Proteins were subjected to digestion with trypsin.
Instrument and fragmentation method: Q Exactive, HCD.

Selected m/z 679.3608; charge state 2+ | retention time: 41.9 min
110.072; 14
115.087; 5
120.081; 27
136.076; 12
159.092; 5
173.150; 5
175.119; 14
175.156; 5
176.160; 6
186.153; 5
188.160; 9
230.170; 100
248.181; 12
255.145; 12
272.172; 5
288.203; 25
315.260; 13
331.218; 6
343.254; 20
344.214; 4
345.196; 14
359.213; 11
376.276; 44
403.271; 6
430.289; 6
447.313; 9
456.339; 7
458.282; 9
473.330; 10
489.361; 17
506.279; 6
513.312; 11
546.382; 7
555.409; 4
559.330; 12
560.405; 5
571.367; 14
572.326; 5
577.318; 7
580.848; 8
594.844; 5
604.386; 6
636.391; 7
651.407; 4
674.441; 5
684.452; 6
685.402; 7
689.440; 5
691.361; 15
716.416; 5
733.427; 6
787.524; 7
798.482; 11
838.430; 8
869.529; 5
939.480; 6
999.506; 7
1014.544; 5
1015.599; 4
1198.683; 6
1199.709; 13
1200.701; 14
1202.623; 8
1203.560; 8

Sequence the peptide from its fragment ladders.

Precursor record: m/z 679.3608 | charge 2+ | neutral mass 1356.707 Da.

y series (read from the C-terminus; start 19.018, water plus a proton):
y1 175.119: +156.101 = R
y2 272.172: +97.053 = P
y 999.506: +727.334 = residues not identified by this step
From the final y ion to the full peptide (MH+): 358.21 = E with the terminal +229.16

b series, reading in from the N-terminus, initial value a proton (1.007):
b1 359.213: +358.206 = E with the terminal +229.16
b2 506.279: +147.066 = F
b3 577.318: +71.039 = A
b4 691.361: +114.043 = N
b5 838.430: +147.069 = F
b6 939.480: +101.050 = T
Going from the last b ion to the whole peptide (MH+ minus water): 400.22 = residues not identified by this step

b 939.480 plus y 272.172 differs from the neutral mass plus two protons by 147.07 = F

Peptide: [TMT6plex]-EFANFTFPR | calculated mass: 1356.703 Da.

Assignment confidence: 99%
Interpreted peaks: immonium F at 120.081; y1 at 175.119; intact tag at 230.170; y2-NH3 at 255.145; y2 at 272.172; a1 at 331.218; b1 at 359.213; b2 at 506.279; b3 at 577.318; b4 at 691.361; b5 at 838.430; b6 at 939.480; y8 at 999.506